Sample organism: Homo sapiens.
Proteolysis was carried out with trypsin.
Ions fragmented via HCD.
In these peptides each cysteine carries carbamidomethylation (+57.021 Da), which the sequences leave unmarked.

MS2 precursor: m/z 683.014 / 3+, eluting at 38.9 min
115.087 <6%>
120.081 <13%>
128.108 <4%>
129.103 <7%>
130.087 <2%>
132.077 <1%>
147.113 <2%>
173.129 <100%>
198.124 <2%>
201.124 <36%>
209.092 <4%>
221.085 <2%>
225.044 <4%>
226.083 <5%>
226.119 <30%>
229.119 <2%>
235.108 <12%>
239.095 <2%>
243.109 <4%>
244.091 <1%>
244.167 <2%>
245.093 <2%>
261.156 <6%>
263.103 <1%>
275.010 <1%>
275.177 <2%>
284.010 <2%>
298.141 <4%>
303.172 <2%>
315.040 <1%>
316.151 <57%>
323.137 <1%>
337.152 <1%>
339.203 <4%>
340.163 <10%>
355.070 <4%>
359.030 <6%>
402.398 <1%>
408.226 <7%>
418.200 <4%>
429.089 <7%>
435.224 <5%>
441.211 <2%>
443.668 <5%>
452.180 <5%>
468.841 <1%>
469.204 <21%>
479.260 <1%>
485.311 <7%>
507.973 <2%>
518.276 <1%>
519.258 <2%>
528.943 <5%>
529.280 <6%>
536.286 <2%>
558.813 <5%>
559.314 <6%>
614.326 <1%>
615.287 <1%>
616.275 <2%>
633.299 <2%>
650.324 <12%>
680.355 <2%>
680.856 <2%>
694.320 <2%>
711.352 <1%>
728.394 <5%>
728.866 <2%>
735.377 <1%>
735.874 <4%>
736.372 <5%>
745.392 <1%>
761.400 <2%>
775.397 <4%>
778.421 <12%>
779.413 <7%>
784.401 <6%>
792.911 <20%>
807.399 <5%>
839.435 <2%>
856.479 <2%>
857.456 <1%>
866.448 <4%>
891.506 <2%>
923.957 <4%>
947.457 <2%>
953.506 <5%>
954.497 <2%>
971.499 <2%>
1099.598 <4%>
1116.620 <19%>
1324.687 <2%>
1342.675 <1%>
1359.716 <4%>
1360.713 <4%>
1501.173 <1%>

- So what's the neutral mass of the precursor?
  2046.020 Da, obtained as 3 × (m/z − 1.00728).

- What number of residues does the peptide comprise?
  Number of residues: 17.

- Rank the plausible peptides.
  SLDFPQNEPQIKNQFNK
P(correct): 0.99

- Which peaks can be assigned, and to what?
  120.081 immonium F
129.103 y1-H2O
130.087 y1-NH3
147.113 y1
173.129 a2
198.124 PQ-CO internal
201.124 b2
226.083 NE-H2O internal
226.119 PQ internal
229.119 LD internal
235.108 DF-CO internal
243.109 QN internal
244.091 NE internal
261.156 y2
263.103 DF internal
298.141 b3-H2O
316.151 b3
339.203 PQI internal
340.163 PQN internal
408.226 y3
469.204 PQNE internal
518.276 y4-H2O
519.258 y4-NH3
536.286 y4
558.813 y9++
559.314 y9++ isotope
614.326 y10-H2O++
633.299 y5-NH3
650.324 y5
680.355 y11++
680.856 y11++ isotope
694.320 PQNEPQ internal
735.377 y12-H2O++
735.874 y12-NH3++
736.372 y12-NH3++ isotope
761.400 y6-NH3
778.421 y6
784.401 y13-NH3++
792.911 y13++
866.448 y14++
891.506 y7
923.957 y15++
971.499 y16-H2O++
1099.598 y9-NH3
1116.620 y9
1342.675 y11-NH3
1359.716 y11
1360.713 y11 isotope

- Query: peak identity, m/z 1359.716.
  m/z 1359.716 is assigned as y11, that is, the last 11 residues (NEPQIKNQFNK), charge 1+.

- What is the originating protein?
  Serum response factor-binding protein 1 (SRFBP1, Q8NEF9), residues 367 to 383.

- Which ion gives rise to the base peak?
  That's a2 at m/z 173.129, in other words the first 2 residues (SL), charge 1+, minus CO.

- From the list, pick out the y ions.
  y1, y2, y3, y4, y5, y6, y7, y9, y11, y13, y14 and y15.